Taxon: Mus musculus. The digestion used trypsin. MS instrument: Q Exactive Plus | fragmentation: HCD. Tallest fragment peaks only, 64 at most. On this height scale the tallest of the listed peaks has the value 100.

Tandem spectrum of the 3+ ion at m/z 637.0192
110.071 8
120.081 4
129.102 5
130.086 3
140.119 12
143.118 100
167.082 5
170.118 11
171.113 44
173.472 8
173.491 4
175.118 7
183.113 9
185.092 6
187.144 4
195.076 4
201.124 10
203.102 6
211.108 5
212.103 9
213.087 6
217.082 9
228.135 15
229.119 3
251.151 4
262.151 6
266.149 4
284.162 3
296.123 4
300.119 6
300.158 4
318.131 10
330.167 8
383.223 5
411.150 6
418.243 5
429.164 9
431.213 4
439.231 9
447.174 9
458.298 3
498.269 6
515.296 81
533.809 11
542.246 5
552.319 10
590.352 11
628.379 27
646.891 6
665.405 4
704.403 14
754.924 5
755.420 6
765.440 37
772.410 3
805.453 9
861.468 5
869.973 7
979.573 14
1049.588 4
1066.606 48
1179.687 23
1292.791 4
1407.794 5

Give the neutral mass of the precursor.
By the relation M = (m/z − 1.00728) × 3, M is 1908.036 Da.

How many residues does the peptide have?
Length: 17 residues.

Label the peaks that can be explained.
y1 +R: 175.118
y2 +S: 262.151
y4 +GV: 418.243
y5 +P: 515.296
y6 +L: 628.379
y7 +H: 765.440
y7 2+: 383.223
y8 +K(hib): 979.573
y9 +S: 1066.606
y9 2+: 533.809
y10 +I: 1179.687
y10 2+: 590.352
y11 2+ +I: 646.891
y12 +D: 1407.794
y12 2+: 704.403
y13 2+ +T: 754.924
y14 2+ +T: 805.453
y15 2+ +E: 869.973
b2 +AV: 171.113
b3 +E: 300.158
y5-NH3: 498.269
y9-NH3: 1049.588
y15-NH3 2+: 861.468
a2: 143.118
internal IS-H2O: 183.113
internal TT-H2O: 185.092
internal IS: 201.124
internal TT: 203.102
internal VE-H2O: 211.108
internal TD: 217.082
internal VE: 229.119
internal HL: 251.151
internal TTD-H2O: 300.119
internal TTD: 318.131
internal VET: 330.167
internal VETT: 431.213
internal SK(hib)H: 439.231
internal ETTD: 447.174
internal ISK(hib)H: 552.319
immonium H: 110.071
y13 2+ 13C: 755.420

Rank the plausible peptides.
- AVETTDIISK(hib)HLPGVSR: 90%